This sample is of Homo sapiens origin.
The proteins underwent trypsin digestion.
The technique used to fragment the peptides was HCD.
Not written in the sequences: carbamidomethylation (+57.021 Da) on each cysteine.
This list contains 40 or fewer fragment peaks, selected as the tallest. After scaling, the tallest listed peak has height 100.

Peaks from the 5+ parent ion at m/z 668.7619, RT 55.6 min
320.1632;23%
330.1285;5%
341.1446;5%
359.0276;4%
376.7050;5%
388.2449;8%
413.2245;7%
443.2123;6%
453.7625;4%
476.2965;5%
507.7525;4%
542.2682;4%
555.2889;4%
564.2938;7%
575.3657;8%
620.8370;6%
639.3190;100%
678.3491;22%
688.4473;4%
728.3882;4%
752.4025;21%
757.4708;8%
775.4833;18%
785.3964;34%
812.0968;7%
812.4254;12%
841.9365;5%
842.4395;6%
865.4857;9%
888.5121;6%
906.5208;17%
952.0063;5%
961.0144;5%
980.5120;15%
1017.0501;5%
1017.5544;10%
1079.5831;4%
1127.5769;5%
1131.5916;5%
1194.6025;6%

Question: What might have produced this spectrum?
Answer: KPHIVISMPQDFRPVSSIIDVDILPETHR [very high, 99%]

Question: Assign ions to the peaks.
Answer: 320.1632 (y5 2+); 330.1285 (internal DVD); 341.1446 (internal PQD); 376.7050 (y6 2+); 388.2449 (b7 2+); 413.2245 (y3); 443.2123 (internal IDVD); 453.7625 (b8 2+); 476.2965 (b4); 542.2682 (y4); 575.3657 (b5); 639.3190 (y5); 688.4473 (b6); 752.4025 (y6); 757.4708 (b7-H2O); 775.4833 (b7); 812.0968 (y21 3+); 812.4254 (y21 3+ isotope); 865.4857 (y7); 888.5121 (b8-H2O); 906.5208 (b8); 980.5120 (y8); 1017.0501 (b18 2+); 1017.5544 (b18 2+ isotope); 1079.5831 (y9); 1194.6025 (y10)

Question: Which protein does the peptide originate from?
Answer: Partitioning defective 6 homolog beta (PARD6B, Q9BYG5), residues 128 to 156.

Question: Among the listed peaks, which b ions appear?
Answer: b4, b5, b6, b7, b8 and b18.

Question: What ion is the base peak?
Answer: At m/z 639.3190 the ion is y5, which denotes the last 5 residues (PETHR), charge 1+.